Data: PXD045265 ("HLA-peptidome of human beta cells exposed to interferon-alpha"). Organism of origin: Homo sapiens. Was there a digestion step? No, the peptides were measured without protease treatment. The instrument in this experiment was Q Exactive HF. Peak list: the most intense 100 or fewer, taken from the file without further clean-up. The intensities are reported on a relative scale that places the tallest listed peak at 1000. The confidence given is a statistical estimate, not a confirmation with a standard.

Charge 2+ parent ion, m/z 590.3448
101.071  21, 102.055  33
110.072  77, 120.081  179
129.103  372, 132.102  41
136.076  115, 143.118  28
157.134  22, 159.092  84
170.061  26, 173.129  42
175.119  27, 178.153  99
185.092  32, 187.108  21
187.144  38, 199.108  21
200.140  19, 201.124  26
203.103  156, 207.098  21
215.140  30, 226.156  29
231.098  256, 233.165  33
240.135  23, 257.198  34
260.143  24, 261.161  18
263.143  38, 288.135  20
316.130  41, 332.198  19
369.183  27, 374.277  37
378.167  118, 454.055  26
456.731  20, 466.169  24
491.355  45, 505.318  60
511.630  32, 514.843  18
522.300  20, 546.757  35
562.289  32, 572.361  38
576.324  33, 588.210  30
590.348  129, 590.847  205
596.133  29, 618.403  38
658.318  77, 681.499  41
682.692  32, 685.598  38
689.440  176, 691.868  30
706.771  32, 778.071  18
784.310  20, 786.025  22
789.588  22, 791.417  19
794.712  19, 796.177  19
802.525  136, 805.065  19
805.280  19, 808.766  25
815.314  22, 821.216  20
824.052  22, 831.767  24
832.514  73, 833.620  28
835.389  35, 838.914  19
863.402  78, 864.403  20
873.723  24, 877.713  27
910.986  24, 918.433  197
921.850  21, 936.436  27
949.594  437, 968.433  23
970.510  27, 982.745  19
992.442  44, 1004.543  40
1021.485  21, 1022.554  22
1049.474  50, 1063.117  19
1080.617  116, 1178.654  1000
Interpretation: TEFLALMKKV
Estimated confidence: 0.99
Other candidates: -
PTMs: none | Calculated monoisotopic mass: 1178.6733 Da | Cleavages seen: 6 of 9 | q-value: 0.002 | Protein: Cytoplasmic dynein 1 heavy chain 1 (DYNC1H1, Q14204) | Organism: Homo sapiens | Measured neutral mass: 1178.675 Da
Peak assignments:
y8: 949.594
b2: 231.098
immonium F: 120.081
y6: 689.440
a2: 203.103
y7: 802.525
parent++: 590.348
b3: 378.167
y4: 505.318
y5: 618.403
y3: 374.277
immonium E: 102.055
b5: 562.289
internal FLA: 332.198